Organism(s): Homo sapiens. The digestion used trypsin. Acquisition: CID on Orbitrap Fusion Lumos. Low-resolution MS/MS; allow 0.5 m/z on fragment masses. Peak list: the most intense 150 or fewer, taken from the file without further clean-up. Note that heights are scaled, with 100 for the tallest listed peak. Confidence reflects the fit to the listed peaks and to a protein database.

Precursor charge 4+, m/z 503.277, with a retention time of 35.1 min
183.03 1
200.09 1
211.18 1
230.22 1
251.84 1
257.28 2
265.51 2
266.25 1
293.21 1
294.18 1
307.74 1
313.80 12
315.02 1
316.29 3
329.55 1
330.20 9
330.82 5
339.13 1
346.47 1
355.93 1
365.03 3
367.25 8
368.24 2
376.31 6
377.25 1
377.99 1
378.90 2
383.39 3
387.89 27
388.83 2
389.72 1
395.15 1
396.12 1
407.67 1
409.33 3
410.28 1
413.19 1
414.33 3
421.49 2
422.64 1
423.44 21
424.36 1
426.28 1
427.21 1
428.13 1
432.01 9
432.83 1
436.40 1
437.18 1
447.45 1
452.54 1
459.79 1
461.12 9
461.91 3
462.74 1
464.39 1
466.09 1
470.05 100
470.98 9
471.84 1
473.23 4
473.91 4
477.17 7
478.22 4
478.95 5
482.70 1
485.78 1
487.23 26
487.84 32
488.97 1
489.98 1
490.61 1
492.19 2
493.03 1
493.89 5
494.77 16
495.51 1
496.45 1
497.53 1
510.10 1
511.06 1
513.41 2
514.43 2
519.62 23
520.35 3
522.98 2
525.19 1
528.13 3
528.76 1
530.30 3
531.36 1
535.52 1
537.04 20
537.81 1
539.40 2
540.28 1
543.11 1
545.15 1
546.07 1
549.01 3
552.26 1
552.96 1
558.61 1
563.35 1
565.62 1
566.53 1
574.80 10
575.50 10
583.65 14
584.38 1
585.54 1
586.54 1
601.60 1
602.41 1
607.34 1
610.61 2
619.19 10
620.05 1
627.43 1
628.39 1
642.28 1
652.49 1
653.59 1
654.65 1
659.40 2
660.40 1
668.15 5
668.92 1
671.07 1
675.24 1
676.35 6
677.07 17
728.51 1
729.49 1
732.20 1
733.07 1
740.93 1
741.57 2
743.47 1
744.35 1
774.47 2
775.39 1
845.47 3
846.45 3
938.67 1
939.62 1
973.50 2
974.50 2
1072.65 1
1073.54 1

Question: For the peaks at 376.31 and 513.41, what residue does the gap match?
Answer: Difference 137.10, in line with histidine (H) (residue mass 137.06).

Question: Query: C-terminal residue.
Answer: K (lysine).

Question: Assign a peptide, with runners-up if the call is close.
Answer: [+229.1629]-HYEDAQVPLTNHK[+229.1629]
Certainty: 0.99
Other candidates: none found

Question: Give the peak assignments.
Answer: 470.05 y6^2+; 387.89 b4^2+; 487.23 b6^2+; 519.62 y7^2+; 423.44 b5^2+; 537.04 b7^2+; 583.65 y8^2+; 313.80 y6^3+; 619.19 y9^2+; 574.80 y8-NH3^2+ or y8-H2O^2+; 330.20 b3^2+; 461.12 y6-H2O^2+ or y6-NH3^2+; 367.25 b1; 676.35 y10^2+; 376.31 y1; 845.47 b5; 530.30 b2; 774.47 b4; 513.41 y2; 368.24 b1 M+1; 659.40 b3; 377.25 y1 M+1; 775.39 b4 M+1; 660.40 b3 M+1